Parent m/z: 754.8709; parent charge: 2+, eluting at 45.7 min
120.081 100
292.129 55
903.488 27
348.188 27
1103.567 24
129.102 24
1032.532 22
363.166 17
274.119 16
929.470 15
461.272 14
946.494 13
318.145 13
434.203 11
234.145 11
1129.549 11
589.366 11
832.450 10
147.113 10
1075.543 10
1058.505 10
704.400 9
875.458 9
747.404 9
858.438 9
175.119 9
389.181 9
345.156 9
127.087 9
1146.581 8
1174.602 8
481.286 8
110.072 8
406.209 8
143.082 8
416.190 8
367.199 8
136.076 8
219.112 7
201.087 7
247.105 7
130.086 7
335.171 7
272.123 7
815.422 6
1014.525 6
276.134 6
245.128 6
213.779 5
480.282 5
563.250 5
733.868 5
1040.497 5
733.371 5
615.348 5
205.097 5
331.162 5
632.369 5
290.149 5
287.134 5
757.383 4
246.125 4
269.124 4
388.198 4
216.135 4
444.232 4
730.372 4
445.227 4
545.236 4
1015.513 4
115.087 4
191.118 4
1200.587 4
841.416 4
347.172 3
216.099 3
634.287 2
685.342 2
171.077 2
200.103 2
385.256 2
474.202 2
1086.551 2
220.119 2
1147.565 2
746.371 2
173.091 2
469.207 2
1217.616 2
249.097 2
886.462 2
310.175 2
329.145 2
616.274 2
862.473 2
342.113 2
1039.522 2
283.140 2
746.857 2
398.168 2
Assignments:
y1 +K 147.113
y2 +S 234.145
y3 +N 348.188
y4 +I 461.272
y5 +K[+43.0058] 632.369
y6 +D 747.404
y7 +Q 875.458
y8 +A 946.494
y9 +E 1075.543
y10 +A 1146.581
y11 +A 1217.616
b3 +SGF 292.129
b4 +A 363.166
b5 +A 434.203
b6 +E 563.250
b7 +A 634.287
y1-18 129.102
y1-17 130.086
y2-18 216.135
y3-17 331.162
y5-17 615.348
y6-17 730.372
y7-17 858.438
y8-17 929.470
y9-17 1058.505
y10-17 1129.549
y11-17 1200.587
b3-18 274.119
b4-18 345.156
b5-18 416.190
b6-18 545.236
b7-18 616.274
a4 335.171
a5 406.209
int AA-28 115.087
int AA 143.082
int AE-28 173.091
int FA-28 191.118
int AQ 200.103
int AE 201.087
int GF 205.097
int FA 219.112
int AAE 272.123
int GFA 276.134
int DK[+43.0058] 287.134
int FAA 290.149
int EAQ 329.145
int GFAA 347.172
immonium F 120.081
Sequence: SGFAAEAQDK[+43.0058]INSK [probable]
Modified residues: carbamylation on K10
Molecular formula: C63H101N19O24
Share of listed intensity explained: 63%
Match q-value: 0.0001
Precursor neutral mass: 1507.727 Da

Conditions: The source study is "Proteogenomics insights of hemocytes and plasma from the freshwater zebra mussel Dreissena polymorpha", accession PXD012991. In terms of species, the sample is from Dreissena polymorpha. Proteins were cut into peptides with trypsin. The instrument used was Q Exactive.